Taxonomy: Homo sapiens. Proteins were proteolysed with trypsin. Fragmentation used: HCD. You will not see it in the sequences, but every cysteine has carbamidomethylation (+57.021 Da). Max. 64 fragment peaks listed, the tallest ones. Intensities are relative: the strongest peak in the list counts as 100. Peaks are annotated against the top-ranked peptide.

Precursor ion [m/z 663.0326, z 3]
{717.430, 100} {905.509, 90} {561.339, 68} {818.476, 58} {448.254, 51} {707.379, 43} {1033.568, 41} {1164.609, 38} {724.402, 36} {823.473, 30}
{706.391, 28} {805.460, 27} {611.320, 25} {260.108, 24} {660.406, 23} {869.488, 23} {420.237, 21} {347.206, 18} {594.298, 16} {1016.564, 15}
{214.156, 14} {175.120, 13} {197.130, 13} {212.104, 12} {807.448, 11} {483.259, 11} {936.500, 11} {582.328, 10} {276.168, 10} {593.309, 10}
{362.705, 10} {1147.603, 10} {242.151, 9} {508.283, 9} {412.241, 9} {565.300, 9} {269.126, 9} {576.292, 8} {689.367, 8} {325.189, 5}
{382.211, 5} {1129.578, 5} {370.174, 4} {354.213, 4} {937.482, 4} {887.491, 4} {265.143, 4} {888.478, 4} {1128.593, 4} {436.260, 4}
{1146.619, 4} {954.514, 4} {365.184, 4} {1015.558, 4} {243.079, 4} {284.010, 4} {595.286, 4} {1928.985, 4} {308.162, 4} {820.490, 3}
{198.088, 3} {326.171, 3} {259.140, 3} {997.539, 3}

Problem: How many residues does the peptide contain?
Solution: The peptide has 19 residues.

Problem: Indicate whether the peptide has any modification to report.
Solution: No modifications to list.

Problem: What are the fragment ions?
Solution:
ion	m/z
y7	717.430
y9	905.509
y5	561.339
y8	818.476
y4	448.254
b7-NH3	707.379
y10	1033.568
y11	1164.609
b7	724.402
b8	823.473
b7-H2O	706.391
b8-H2O	805.460
b6	611.320
int MQ	260.108
y6	660.406
y3	347.206
a2	214.156
y1	175.120
int PN	212.104
b9-H2O	936.500
y2	276.168
b6-H2O	593.309
b2	242.151
y10-H2O²⁺	508.283
int GPN	269.126
b3-H2O	325.189
b4-H2O	382.211
int TGPN	370.174
b9-NH3	937.482
y9-H2O	887.491
y9-NH3	888.478
b9	954.514
y10-H2O	1015.558
b3-NH3	326.171
y2-NH3	259.140

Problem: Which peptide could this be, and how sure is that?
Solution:
* QLTGPNLVMQSTGVLTATR: confident

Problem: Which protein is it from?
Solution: Protein EVI2A (EVI2A, P22794), residues 201 to 219.

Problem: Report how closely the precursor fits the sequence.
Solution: theoretical_mz=663.0262; error=+9.6 ppm.

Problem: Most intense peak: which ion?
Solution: m/z 717.430 corresponds to y7, i.e. the last 7 residues (GVLTATR), charge 1+.

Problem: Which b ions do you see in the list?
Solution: b2, b6, b7, b8 and b9.